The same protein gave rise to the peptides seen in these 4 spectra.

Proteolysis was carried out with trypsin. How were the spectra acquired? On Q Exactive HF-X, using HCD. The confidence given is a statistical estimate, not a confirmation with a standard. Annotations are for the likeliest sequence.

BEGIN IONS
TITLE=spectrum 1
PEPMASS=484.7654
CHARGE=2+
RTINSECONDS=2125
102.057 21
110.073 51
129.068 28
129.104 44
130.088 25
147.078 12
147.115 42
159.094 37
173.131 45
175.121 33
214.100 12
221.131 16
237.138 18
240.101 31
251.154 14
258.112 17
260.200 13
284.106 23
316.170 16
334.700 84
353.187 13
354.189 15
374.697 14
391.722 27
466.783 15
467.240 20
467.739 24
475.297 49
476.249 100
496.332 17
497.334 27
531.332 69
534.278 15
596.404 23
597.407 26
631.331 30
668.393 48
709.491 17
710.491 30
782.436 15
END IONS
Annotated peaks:
precursor-NH3²⁺: 476.249
y6²⁺: 334.700
y5: 531.332
H immonium: 110.073
y6: 668.393
W immonium: 159.094
y1: 175.121
y7²⁺: 391.722
b2-NH3: 284.106
y7: 782.436
First choice: WNHGSVIR [98%]

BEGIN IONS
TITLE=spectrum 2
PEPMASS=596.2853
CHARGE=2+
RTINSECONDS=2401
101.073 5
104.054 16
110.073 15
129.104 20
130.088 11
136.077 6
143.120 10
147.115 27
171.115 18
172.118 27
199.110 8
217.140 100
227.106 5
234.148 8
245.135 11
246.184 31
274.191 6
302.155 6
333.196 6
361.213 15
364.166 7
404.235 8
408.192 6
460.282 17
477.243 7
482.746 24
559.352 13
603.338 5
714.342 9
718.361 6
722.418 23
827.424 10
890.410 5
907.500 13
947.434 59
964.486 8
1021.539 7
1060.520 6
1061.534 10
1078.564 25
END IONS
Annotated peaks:
a2: 217.140
y9: 947.434
y1: 147.115
y1-H2O: 129.104
internal IG: 171.115
M immonium: 104.054
b2: 245.135
y1-NH3: 130.088
internal IG-CO: 143.120
y3: 404.235
y7-H2O²⁺: 408.192
y10: 1060.520
y6: 718.361
b3: 302.155
y2: 333.196
Q immonium: 101.073
y8: 890.410
y5: 603.338
First choice: MIGGDDAQAWK [99%]

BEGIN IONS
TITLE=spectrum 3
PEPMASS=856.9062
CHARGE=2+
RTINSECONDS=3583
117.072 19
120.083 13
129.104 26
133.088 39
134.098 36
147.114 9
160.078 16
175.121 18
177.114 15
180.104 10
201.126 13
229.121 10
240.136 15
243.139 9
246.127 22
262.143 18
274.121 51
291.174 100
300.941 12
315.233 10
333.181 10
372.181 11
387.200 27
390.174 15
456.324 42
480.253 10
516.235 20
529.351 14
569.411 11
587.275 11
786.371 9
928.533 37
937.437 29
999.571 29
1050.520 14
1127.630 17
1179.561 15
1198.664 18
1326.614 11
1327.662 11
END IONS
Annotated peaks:
b2: 274.121
y8: 937.437
a2: 246.127
b4-H2O: 516.235
y2: 262.143
internal LM[Oxidation]E: 390.174
y10: 1179.561
y9: 1050.520
F immonium: 120.083
y11: 1326.614
y4: 480.253
y3: 333.181
First choice: SWLM[Oxidation]ELAEEQFAKD [99%]

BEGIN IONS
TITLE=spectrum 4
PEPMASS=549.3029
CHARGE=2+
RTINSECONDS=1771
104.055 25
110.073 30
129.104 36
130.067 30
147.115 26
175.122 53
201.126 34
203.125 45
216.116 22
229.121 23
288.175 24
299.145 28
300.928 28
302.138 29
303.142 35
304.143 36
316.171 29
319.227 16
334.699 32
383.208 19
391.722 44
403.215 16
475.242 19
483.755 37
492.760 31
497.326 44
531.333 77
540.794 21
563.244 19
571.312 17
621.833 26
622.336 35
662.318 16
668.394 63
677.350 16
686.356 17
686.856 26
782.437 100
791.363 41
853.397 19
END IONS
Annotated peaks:
y7: 782.437
y5: 531.333
y6: 668.394
y1: 175.122
y7²⁺: 391.722
y8-H2O²⁺: 483.755
b5-NH3²⁺: 304.143
y6²⁺: 334.699
y8²⁺: 492.760
H immonium: 110.073
b2: 316.171
a2: 288.175
precursor-NH3²⁺: 540.794
y7-NH3²⁺: 383.208
First choice: LW[Oxidation]NHGSVIR [90%]

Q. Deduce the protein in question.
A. Decarboxylating 6-phosphogluconate dehydrogenase (gnd, A0AB35G114, Leuconostoc gelidum).

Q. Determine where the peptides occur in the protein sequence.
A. MIGGDDAQAWK (136-146), LWNHGSVIR (210-218), WNHGSVIR (211-218), SWLMELAEEQFAKD (219-232).

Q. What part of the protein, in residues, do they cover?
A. 11% coverage, from 34 of 302 residues.